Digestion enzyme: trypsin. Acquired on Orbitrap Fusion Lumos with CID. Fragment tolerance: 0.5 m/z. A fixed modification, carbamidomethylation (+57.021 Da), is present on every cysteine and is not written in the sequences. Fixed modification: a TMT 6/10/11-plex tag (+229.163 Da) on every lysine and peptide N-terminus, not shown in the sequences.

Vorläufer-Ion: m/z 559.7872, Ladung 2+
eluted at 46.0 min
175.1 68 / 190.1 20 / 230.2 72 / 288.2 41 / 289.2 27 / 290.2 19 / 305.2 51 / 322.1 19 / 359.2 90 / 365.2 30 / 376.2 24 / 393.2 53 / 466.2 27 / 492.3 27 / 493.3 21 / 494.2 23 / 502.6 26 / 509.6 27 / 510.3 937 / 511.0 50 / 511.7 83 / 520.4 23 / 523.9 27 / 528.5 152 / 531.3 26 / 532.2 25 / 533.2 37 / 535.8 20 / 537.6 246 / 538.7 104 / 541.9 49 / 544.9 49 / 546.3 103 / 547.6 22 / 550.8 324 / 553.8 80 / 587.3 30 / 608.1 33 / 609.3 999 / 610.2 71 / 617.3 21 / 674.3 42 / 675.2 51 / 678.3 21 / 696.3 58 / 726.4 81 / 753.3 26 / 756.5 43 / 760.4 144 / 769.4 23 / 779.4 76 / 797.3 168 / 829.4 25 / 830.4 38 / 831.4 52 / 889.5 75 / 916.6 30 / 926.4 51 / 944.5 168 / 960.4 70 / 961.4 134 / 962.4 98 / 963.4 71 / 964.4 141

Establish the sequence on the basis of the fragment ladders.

The precursor, m/z 559.7872 with charge state 2+, has neutral mass 1117.560 Da.

y ladder, starting at 19.018 for water plus a proton, read from the C-terminus:
y1 175.1: +156.1 = R
y2 322.1: +147.0 = F
y4 510.3: +188.2 = a gap (could be G + M, or S + T, in either order)
y6 726.4: +216.1 = a gap (could be D + T, or E + S, in either order)
From the last y ion to the intact peptide (MH+): 392.2 = Y with the terminal +229.16

b series, N-terminal end first, starting from the mass of a proton (1.007):
b1 393.2: +392.2 = Y with the terminal +229.16
b2 494.2: +101.0 = T
b3 609.3: +115.1 = D
b4 696.3: +87.0 = S
b5 797.3: +101.0 = T
b6 944.5: +147.2 = F
Remaining mass between the last b ion and MH+ - H2O: 156.1 = R

With a calculated mass of 1117.561 Da, YTDSTFR is the matched peptide.

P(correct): 99%
Fragment annotation:
* 175.1 = y1
* 322.1 = y2
* 510.3 = y4
* 726.4 = y6
* 393.2 = b1
* 494.2 = b2
* 609.3 = b3
* 696.3 = b4
* 797.3 = b5
* 944.5 = b6
* 305.2 = y2-NH3
* 492.3 = y4-H2O
* 678.3 = b4-H2O
* 779.4 = b5-H2O
* 926.4 = b6-H2O
* 365.2 = a1
* 466.2 = a2
* 550.8 = precursor-H2O²⁺
* 610.2 = b3 M+1